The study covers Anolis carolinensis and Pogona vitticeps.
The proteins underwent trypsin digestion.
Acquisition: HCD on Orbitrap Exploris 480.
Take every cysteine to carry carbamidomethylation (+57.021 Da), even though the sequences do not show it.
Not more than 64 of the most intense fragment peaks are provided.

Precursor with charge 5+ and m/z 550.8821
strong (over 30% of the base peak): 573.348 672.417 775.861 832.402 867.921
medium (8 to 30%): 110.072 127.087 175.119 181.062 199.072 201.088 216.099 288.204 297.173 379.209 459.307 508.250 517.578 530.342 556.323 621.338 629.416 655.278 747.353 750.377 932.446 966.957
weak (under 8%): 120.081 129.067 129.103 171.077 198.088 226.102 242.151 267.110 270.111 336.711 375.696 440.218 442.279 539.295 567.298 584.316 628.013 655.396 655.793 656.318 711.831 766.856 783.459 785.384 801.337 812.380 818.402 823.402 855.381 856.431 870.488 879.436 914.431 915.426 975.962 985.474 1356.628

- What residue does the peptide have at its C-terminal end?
  Arginine (R)

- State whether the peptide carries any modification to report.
  The answer is yes: carbamylation on K21.

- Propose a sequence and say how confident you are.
  IQHELEEAEERADIAESQVNK[Carbamyl]LR
How sure: fairly confident, 90%

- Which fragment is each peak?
    110.07 immonium H
  175.12 y1
  198.09 internal SQ-H2O
  201.09 internal EA
  216.10 internal SQ
  242.15 b2
  267.11 internal HE
  288.20 y2
  336.71 y5++
  375.70 b6++
  379.21 b3
  440.22 b7++
  442.28 y3-NH3
  459.31 y3
  508.25 b4
  517.58 b13+++
  556.32 y4-NH3
  573.35 y4
  621.34 b5
  655.40 y5-NH3
  672.42 y5
  750.38 b6
  766.86 b13-H2O++
  775.86 b13++
  783.46 y6-NH3
  823.40 b14-H2O++
  832.40 b14++
  867.92 b15++
  870.49 y7-NH3
  879.44 b7
  932.45 b16++
  966.96 b17-H2O++
  975.96 b17++